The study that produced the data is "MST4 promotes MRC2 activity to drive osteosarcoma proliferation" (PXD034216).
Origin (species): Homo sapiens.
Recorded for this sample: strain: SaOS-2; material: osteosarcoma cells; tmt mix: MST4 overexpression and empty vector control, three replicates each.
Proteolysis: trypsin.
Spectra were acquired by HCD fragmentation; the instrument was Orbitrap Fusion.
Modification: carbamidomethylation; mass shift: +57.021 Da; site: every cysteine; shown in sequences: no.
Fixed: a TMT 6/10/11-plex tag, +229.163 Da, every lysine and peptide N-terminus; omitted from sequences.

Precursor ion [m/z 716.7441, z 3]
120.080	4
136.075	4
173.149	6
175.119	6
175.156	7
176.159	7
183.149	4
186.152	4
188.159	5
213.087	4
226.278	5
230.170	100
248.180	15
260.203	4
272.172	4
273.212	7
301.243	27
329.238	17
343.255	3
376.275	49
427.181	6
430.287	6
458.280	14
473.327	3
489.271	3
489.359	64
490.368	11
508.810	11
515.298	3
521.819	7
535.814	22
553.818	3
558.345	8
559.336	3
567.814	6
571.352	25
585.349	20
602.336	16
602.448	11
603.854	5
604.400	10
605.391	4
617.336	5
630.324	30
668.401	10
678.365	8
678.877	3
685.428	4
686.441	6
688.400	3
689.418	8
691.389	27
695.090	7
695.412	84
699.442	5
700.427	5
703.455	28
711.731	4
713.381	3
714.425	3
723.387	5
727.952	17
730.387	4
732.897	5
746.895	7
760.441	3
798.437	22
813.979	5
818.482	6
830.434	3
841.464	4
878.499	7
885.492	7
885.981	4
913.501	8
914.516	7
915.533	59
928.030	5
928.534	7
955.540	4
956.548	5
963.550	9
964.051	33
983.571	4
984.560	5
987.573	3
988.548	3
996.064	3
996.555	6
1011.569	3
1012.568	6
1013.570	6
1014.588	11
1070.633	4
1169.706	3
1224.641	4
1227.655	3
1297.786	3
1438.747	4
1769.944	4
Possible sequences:
- VEGDM(ox)KVPDVDIK, probability 0.99
Precursor mass error: -0.5 ppm
Bonds covered: 10 of 12
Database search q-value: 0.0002
Protein: Neuroblast differentiation-associated protein AHNAK (AHNAK, Q09666)
Residues whose order the peaks leave open: M5-K6, V10-D11
Peak annotations: 230.170: whole tag, 301.243: a1, 329.238: b1, 376.275: y1, 427.181: int(PDVD), 430.287: a2, 458.280: b2, 489.359: y2, 515.298: b3, 567.814: b6++, 602.336: a4, 630.324: b4, 695.412: prec-CH4SO+++, 703.455: y4, 723.387: b9++, 818.482: y5, 830.434: b11++, 915.533: y6